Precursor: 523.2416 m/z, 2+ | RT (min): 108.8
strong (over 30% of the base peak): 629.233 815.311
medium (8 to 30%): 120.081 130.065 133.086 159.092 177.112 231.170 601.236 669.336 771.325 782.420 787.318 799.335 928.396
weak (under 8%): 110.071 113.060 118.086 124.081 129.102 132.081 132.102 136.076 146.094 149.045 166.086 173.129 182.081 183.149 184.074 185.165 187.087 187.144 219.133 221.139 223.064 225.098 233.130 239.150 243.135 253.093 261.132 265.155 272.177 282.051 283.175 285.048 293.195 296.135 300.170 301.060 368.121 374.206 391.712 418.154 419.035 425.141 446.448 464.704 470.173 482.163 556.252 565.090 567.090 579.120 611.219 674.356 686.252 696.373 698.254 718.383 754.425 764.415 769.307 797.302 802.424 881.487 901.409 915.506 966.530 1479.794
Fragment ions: y1 at 118.086, y2 at 231.170, b2 at 253.093, b3 at 368.121, b4 at 425.141, b5 at 482.163, b6 at 629.233, b7 at 815.311, b8 at 928.396, b8^2 at 464.704, b6-18 at 611.219, b7-18 at 797.302, a2 at 225.098, a6 at 601.236, a7 at 787.318, int. WL-28 at 272.177, int. WL at 300.170, immonium H at 110.071, immonium F at 120.081, immonium W at 159.092
Call: DHDGGFWLV
How sure: very strong, 99%
PTMs: none
Chemical formula: C49H64N12O14
Monoisotopic mass: 1044.4665 Da
Matched intensity: 55%
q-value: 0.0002
From protein: Deoxyribonuclease-2-alpha (DNASE2, O00115)
Location: 121-129
Taxon: Homo sapiens
Measured neutral mass: 1044.469 Da
Order not shown by the fragments: D1-H2
Likely co-fragmented peptide: SHAPYLLVF [z=2] - y1 at 166.086, y2 at 265.155, b3 at 296.135, b5 at 556.252, b6 at 669.336, b7 at 782.420, b8 at 881.487

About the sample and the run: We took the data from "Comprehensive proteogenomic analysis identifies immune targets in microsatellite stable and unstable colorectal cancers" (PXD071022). The sample derives from Homo sapiens. Recorded for this sample: material: primary tumor tissue (colon); clinical group: colorectal adenocarcinoma; extract: HLA class I peptides (W6/32 immunoprecipitation). The peptides went into the measurement without being digested by a protease. Instrument used: Orbitrap Ascend.